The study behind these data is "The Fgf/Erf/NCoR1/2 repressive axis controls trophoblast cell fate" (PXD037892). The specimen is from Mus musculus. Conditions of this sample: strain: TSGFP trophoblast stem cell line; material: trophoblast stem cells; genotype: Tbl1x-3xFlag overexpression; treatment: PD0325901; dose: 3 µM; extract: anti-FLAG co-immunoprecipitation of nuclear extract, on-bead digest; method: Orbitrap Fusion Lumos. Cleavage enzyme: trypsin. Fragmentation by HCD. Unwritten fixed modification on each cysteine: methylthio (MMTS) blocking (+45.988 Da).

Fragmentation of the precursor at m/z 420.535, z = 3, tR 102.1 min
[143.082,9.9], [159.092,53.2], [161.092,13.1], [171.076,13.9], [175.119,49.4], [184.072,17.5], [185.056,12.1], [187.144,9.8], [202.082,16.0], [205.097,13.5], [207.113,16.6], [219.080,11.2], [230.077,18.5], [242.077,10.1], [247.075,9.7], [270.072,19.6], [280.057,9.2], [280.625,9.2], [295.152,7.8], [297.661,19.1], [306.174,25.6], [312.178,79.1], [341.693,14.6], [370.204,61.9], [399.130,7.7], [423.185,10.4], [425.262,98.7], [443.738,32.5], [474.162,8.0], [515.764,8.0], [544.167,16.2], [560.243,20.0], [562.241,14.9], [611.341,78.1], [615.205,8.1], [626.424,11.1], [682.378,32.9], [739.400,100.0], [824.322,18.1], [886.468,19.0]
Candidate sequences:
1. NDGSFGAWLHR | 0.99
Mods: none
Elemental formula: C56H78N18O16
Matched intensity: 74%
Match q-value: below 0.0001
Source protein: Complement C4-B (C4b, P01029)
Location: 1058-1068
Taxon: Mus musculus
Peak annotations: 159.092 imm W, 175.119 y1+, 202.082 a2+, 205.097 internal FG, 230.077 b2+, 270.072 b3-NH3+, 295.152 y2-NH3+, 297.661 y4-NH3++, 306.174 y4++, 312.178 y2+, 341.693 y5++, 370.204 y6++, 425.262 y3+, 443.738 y7++, 515.764 y9++, 611.341 y4+, 682.378 y5+, 739.400 y6+, 886.468 y7+